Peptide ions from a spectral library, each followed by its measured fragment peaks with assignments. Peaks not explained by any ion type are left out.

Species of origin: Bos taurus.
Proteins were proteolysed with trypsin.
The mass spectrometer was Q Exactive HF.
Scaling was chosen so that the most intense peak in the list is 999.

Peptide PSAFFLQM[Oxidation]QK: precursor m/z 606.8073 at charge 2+
- 86.097  999 "immonium L/I"
- 120.081  502 "immonium F"
- 185.092  424 "b2+"
- 129.102  403 "y1-H2O+"
- 147.113  359 "y1+"
- 228.135  289 "a3+"
- 256.127  258 "b3+"
- 238.119  254 "b3-H2O+"
- 663.349  235 "b6+"
- 157.097  213 "a2+"
- 810.424  184 "y6+"
- 422.203  165 "y3+"
- 550.257  163 "b5+"
- 84.081  158 "immonium K-NH3"
- 167.081  156 "b2-H2O+"
- 101.071  140 "immonium Q"
- 130.087  136 "y1-NH3+"
- 532.258  123 "b5-H2O+"
Posterior probability: 0.99

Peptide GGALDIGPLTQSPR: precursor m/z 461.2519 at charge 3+
- 588.310  999 "y5+"
- 487.261  556 "y4+"
- 175.119  529 "y1+"
- 186.087  501 "b3+"
- 419.232  415 "y8-H2O++"
- 359.202  413 "y3+"
- 701.390  376 "y6+"
- 155.081  346 "internal GP"
- 855.467  326 "y8+"
- 399.725  324 "y7++"
- 185.129  238 "internal AL"
- 157.134  217 "internal AL-CO"
- 390.720  199 "y7-H2O++"
- 396.190  198 "b5-H2O+"
- 101.071  192 "immonium Q"
- 798.454  176 "y7+"
- 294.657  164 "y5++"
Posterior probability: 0.99

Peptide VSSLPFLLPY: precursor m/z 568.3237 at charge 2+
- 279.134  999 "y2+"
- 86.097  275 "immonium L/I"
- 358.212  252 "internal LPF"
- 245.128  134 "internal PF"
- 471.297  95 "internal LPFL"
- 256.130  80 "b3-H2O+"
- 120.081  59 "immonium F"
- 136.076  52 "immonium Y"
- 392.217  51 "y3+"
- 159.113  37 "a2+"
- 217.134  34 "internal PF-CO"
- 187.108  33 "b2+"
- 182.081  32 "y1+"
- 211.144  27 "internal LP"
- 274.140  20 "b3+"
- 183.149  20 "internal LP-CO"
- 726.417  19 "b7-H2O+"
- 631.341  19 "b6+"
- 613.336  17 "b6-H2O+"
- 716.433  16 "a7+"
- 201.123  15 "internal SL"
- 369.216  14 "b4-H2O+"
- 744.428  13 "b7+"
- 227.177  13 "internal LL"
Posterior probability: 0.99